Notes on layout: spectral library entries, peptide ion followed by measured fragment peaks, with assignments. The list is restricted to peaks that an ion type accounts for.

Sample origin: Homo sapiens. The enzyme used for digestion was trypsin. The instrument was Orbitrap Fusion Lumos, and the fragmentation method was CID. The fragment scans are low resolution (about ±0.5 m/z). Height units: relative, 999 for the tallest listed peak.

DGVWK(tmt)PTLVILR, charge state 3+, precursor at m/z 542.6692
<pre>
#1 272.1 : 48 b3
#2 406.4 : 309 y7²⁺
#3 408.3 : 999 b5²⁺
#4 458.2 : 33 b4
#5 500.3 : 31 y4
#6 536.7 : 31 precursor-H2O³⁺
#7 563.9 : 61 b8²⁺
#8 585.0 : 125 y8²⁺
#9 613.5 : 49 y5
#10 678.0 : 256 y9²⁺
#11 811.5 : 624 y7
#12 812.5 : 166 y7+i
#13 815.4 : 90 b5
#14 816.4 : 31 b5+i
</pre>
Match probability: 0.99

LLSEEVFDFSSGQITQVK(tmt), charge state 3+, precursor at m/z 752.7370
<pre>
#1 376.3 : 747 y1
#2 377.2 : 176 y1+i
#3 473.3 : 93 y6²⁺
#4 475.3 : 632 y2
#5 476.4 : 140 y2+i
#6 545.6 : 117 y8²⁺
#7 572.2 : 48 b5
#8 589.0 : 375 y9²⁺
#9 603.4 : 250 y3
#10 604.3 : 107 y3+i
#11 662.5 : 151 y10²⁺
#12 671.4 : 256 b6
#13 672.4 : 76 b6+i
#14 704.4 : 343 y4
#15 705.4 : 126 y4+i
#16 720.2 : 210 y11²⁺ or b13²⁺
#17 784.6 : 96 y12-H2O²⁺
#18 793.7 : 251 y12²⁺
#19 800.4 : 51 b7-H2O
#20 817.7 : 72 y5
#21 818.5 : 285 b15-H2O²⁺ or b7
#22 843.3 : 85 y13²⁺
#23 882.6 : 186 b16-H2O²⁺
#24 891.8 : 157 b16²⁺
#25 941.3 : 999 b17²⁺
#26 945.5 : 143 y6
#27 946.5 : 67 y6+i
#28 1062.5 : 56 b9-H2O
#29 1080.5 : 191 b9
#30 1167.6 : 80 b10
#31 1168.5 : 60 b10+i
#32 1552.8 : 52 b14
#33 1553.8 : 53 b14+i
</pre>
Match probability: 0.99

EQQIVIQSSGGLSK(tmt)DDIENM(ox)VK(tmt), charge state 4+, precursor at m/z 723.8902
<pre>
#1 376.2 : 844 y1
#2 377.2 : 195 y1+i
#3 475.3 : 641 y2
#4 476.4 : 233 y2+i
#5 580.2 : 415 b5-H2O
#6 581.2 : 161 b5-H2O+i
#7 598.4 : 207 b5
#8 622.3 : 149 y3
#9 693.4 : 176 b6-H2O
#10 736.5 : 92 y4
#11 766.1 : 994 y17³⁺
#12 799.1 : 999 y18³⁺
#13 827.2 : 573 y10²⁺
#14 839.6 : 159 b7
#15 843.1 : 140 b14²⁺
#16 865.5 : 168 y5
#17 926.4 : 78 b8
#18 940.7 : 270 y13²⁺
#19 958.2 : 146 b16²⁺
#20 1014.8 : 189 b17²⁺
#21 1027.8 : 78 y15²⁺
#22 1070.5 : 93 b10
#23 1209.8 : 130 b20²⁺
</pre>
Match probability: 0.99

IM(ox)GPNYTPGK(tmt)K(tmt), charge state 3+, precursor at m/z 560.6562
<pre>
#1 261.1 : 50 b2
#2 318.1 : 23 b3
#3 376.3 : 21 y1
#4 444.4 : 322 y4²⁺
#5 473.9 : 94 y9³⁺ or b9²⁺
#6 494.9 : 225 y5²⁺
#7 523.0 : 135 y10³⁺
#8 554.7 : 46 precursor-H2O³⁺
#9 576.4 : 63 y6²⁺
#10 682.0 : 133 y8²⁺
#11 692.3 : 22 b6
#12 710.5 : 999 y9²⁺
#13 793.4 : 21 b7
</pre>
Match probability: 0.99